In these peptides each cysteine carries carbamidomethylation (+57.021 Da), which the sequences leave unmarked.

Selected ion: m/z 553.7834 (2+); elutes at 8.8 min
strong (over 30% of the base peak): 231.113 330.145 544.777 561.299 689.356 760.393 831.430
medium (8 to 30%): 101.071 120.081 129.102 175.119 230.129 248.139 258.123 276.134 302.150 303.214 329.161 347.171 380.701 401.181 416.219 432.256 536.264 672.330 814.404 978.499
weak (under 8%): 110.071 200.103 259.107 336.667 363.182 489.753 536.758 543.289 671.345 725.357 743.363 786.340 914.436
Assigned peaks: 175.119 [y1+]; 303.214 [y2+]; 432.256 [y3+]; 561.299 [y4+]; 689.356 [y5+]; 760.393 [y6+]; 380.701 [y6++]; 831.430 [y7+]; 416.219 [y7++]; 978.499 [y8+]; 489.753 [y8++]; 276.134 [b2+]; 347.171 [b3+]; 543.289 [y4-H2O+]; 671.345 [y5-H2O+]; 672.330 [y5-NH3+]; 336.667 [y5-NH3++]; 743.363 [y6-NH3+]; 814.404 [y7-NH3+]; 258.123 [b2-H2O+]; 259.107 [b2-NH3+]; 329.161 [b3-H2O+]; 330.145 [b3-NH3+]; 401.181 [b4-NH3+]; 786.340 [b7-H2O+]; 914.436 [b8-H2O+]; 101.071 [a1+]; 248.139 [a2+]; 544.777 [precursor-H2O++]; 200.103 [internal-AQ]; 120.081 [imm. F]
Proposed sequence: QFAAQEEKR - very high
Modified residues: none | Mass error: +0.6 ppm | Intensity explained: 84% | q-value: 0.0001 | Source protein: STE20-like serine/threonine-protein kinase (SLK, Q9H2G2) | Position in protein: 1107-1115 | Observed mass: 1105.552 Da

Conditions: In terms of species, the sample is from Homo sapiens. Experimental condition: material: right atrium biopsy; clinical group: mitral valve regurgitation; fraction: 7. The peptides result from digestion with trypsin. Acquired on Q Exactive with HCD.